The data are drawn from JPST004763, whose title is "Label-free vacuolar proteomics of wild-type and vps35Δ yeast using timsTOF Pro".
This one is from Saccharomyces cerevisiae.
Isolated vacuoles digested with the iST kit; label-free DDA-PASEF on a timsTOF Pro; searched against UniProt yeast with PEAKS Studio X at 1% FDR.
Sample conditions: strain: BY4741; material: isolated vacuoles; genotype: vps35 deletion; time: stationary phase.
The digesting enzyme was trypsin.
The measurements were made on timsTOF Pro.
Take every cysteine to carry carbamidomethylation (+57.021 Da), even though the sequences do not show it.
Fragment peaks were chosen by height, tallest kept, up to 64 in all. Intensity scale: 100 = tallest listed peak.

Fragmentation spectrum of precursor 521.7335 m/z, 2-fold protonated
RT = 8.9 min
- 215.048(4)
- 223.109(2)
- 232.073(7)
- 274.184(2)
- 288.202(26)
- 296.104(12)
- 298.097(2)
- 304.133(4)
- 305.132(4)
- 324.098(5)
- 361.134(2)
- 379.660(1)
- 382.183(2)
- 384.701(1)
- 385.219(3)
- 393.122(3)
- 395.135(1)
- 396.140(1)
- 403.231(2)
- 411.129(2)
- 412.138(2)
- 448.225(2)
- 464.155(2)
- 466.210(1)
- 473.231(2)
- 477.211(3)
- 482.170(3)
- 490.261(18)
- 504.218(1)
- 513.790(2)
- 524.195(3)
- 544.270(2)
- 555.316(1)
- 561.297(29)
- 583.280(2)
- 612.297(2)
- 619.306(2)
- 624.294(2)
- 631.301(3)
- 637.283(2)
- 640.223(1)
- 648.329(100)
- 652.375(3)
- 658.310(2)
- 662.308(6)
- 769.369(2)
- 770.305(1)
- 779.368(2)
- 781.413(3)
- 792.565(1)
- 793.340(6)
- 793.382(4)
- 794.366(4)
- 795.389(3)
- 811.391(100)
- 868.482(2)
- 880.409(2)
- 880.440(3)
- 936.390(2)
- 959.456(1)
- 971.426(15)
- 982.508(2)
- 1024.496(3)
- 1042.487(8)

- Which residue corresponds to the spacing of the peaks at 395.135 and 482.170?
  Here the gap is 87.035, a match for serine (S) with its residue mass of 87.032.

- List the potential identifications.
  1. ACYSASDIR | near certain

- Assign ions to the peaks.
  {"232.073": "b2+", "288.202": "y2+", "296.104": "internal-CY-CO", "324.098": "internal-CY", "361.134": "internal-SASD", "385.219": "y3-H2O+", "393.122": "internal-CYS-H2O", "395.135": "b3+", "403.231": "y3+", "411.129": "internal-CYS", "464.155": "b4-H2O+", "473.231": "y4-NH3+", "477.211": "y8-H2O++", "482.170": "b4+", "490.261": "y4+", "544.270": "y5-NH3+", "561.297": "y5+", "631.301": "y6-NH3+", "648.329": "y6+", "793.382": "y7-H2O+", "794.366": "y7-NH3+", "811.391": "y7+", "971.426": "y8+"}

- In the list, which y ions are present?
  y2, y3, y4, y5, y6, y7 and y8.

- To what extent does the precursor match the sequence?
  By calculation the m/z is 521.7347, which means an error of -2.4 ppm.

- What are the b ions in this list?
  b2, b3 and b4.

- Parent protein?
  Cell wall integrity and stress response component 2 (WSC2, P53832), residues 30 to 38.